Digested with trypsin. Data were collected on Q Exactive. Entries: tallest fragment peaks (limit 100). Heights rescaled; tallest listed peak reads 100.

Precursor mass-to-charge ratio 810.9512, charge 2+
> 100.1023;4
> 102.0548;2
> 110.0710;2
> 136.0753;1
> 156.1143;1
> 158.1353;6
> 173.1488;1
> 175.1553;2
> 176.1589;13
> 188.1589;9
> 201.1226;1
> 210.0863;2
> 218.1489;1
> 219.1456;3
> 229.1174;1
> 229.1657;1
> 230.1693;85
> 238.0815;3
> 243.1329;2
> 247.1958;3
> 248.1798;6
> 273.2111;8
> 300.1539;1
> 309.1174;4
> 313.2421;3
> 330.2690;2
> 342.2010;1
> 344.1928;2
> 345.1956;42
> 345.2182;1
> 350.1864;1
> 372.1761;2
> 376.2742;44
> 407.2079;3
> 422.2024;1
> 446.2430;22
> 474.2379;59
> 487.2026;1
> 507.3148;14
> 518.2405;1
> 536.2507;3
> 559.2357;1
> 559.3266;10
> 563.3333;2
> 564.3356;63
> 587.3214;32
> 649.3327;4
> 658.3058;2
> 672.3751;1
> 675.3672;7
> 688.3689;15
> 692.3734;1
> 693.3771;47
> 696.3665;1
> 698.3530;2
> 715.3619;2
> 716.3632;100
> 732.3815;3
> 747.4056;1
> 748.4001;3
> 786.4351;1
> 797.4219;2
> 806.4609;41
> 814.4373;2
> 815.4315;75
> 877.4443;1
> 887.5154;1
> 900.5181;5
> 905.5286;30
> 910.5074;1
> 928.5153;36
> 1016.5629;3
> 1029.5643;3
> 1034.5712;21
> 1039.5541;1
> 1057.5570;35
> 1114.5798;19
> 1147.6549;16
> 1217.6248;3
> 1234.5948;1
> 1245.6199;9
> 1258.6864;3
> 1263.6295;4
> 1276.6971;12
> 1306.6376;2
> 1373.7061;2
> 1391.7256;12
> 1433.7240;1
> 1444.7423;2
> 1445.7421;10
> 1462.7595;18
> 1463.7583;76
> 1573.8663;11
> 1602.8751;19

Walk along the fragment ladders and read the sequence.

Charge 2+ and m/z 810.9512 put the neutral mass of the precursor at 1619.888 Da.

Stepping through the y ions from the C-terminus, beginning from water plus a proton (19.018):
y1 376.2742: +357.2564 = K(+229.16)
y2 507.3148: +131.0406 = M
y3 564.3356: +57.0208 = G
y4 693.3771: +129.0415 = E
y5 806.4609: +113.0838 = L/I
y6 905.5286: +99.0677 = V
y7 1034.5712: +129.0426 = E
y8 1147.6549: +113.0837 = L/I
y9 1276.6971: +129.0422 = E
From the last y ion to the intact peptide (MH+): 344.20 = D with the terminal +229.16

b series, read from the N-terminus, beginning at a proton (1.007):
b1 345.1956: +344.1883 = D with the terminal +229.16
b2 474.2379: +129.0423 = E
b3 587.3214: +113.0835 = L/I
b4 716.3632: +129.0418 = E
b5 815.4315: +99.0683 = V
b6 928.5153: +113.0838 = L/I
b7 1057.5570: +129.0417 = E
b8 1114.5798: +57.0228 = G
b9 1245.6199: +131.0401 = M
Remainder from the last b ion to MH+ minus water: 357.26 = K(+229.16)

Sequence matched: [TMT6plex]-DELEVIEGMK[TMT6plex] (theoretical mass 1619.885 Da). Note that the steps do not separate L from I.

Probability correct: 99%
Peak identities:
  376.2742 y1 +K[TMT6plex]
  507.3148 y2 +M
  564.3356 y3 +G
  693.3771 y4 +E
  806.4609 y5 +I
  905.5286 y6 +V
  1034.5712 y7 +E
  1147.6549 y8 +L
  1276.6971 y9 +E
  345.1956 b1 +[TMT6plex]-D
  474.2379 b2 +E
  587.3214 b3 +L
  716.3632 b4 +E
  815.4315 b5 +V
  928.5153 b6 +I
  1057.5570 b7 +E
  1114.5798 b8 +G
  1245.6199 b9 +M
  675.3672 y4-H2O
  887.5154 y6-H2O
  1016.5629 y7-H2O
  1258.6864 y9-H2O
  698.3530 b4-H2O
  797.4219 b5-H2O
  910.5074 b6-H2O
  1039.5541 b7-H2O
  446.2430 a2
  559.3266 a3
  688.3689 a4
  900.5181 a6
  1029.5643 a7
  1217.6248 a9
  201.1226 int. EV-CO
  229.1174 int. EV
  243.1329 int. EL
  300.1539 int. IEG
  342.2010 int. LEV
  372.1761 int. ELE
  102.0548 E immonium
  230.1693 tag ion